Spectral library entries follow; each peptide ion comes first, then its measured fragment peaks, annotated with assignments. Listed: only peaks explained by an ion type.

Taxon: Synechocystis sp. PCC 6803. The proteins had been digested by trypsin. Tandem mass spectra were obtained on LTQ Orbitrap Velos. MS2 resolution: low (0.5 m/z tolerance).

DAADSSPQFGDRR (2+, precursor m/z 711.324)
313.41[5] y2-H2O+|331.49[23] y2+|438.38[10] y7++|481.88[3] y8++|516.37[7] y9-H2O++
525.38[100] y9++|529.27[3] b6-H2O+|582.95[4] y10++|618.44[2] y11++|632.36[3] y5-H2O+
654.00[86] y12++|702.60[22] p-H2O++|858.45[9] y7-NH3+|859.44[2] y7-NH3+ M+1|919.41[2] b9+
920.43[1] b9+ M+1|976.38[3] b10+|977.39[1] b10+ M+1|1091.52[8] b11+|1092.50[2] b11+ M+1
Match probability: 99%